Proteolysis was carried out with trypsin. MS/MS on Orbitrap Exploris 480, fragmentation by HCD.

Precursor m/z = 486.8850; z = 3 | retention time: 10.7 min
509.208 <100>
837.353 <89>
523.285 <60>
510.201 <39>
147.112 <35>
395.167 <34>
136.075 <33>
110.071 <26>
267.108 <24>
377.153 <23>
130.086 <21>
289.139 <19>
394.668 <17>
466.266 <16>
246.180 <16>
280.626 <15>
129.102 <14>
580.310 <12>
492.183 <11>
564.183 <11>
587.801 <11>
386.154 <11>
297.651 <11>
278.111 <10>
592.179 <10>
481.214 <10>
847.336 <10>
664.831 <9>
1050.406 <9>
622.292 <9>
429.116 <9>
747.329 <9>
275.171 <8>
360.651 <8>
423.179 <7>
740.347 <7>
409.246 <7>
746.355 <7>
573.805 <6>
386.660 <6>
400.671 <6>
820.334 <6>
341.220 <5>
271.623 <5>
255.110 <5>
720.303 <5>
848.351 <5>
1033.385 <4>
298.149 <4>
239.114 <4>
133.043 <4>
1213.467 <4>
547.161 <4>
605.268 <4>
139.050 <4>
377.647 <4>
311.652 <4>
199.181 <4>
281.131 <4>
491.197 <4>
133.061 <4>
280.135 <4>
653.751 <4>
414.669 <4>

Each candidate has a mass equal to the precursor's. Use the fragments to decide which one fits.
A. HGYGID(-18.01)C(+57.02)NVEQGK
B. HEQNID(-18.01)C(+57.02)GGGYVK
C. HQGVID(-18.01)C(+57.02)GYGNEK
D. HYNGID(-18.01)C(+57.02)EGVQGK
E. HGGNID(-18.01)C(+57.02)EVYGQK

HEQNID(-18.01)C(+57.02)GGGYVK, candidate B. b and y ions matched: 1 for A, 16 for B, 1 for C, 1 for D and 2 for E.

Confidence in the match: 90%
Peaks accounted for:
mz,ion
110.071,immonium H
129.102,y1-H2O
130.086,y1-NH3
133.043,immonium C(cam)
136.075,immonium Y
147.112,y1
239.114,a2
246.180,y2
255.110,b4^2+
267.108,b2
278.111,int GGY
311.652,b5^2+
377.153,b3-H2O
395.167,b3
409.246,y3
466.266,y4
481.214,parent-NH3^3+
491.197,b4-H2O
492.183,b4-NH3
509.208,b4
523.285,y5
580.310,y6
605.268,b5-NH3
622.292,b5
740.347,y7
820.334,y8-NH3
837.353,y8
1033.385,b10-NH3
1050.406,b10
1213.467,b11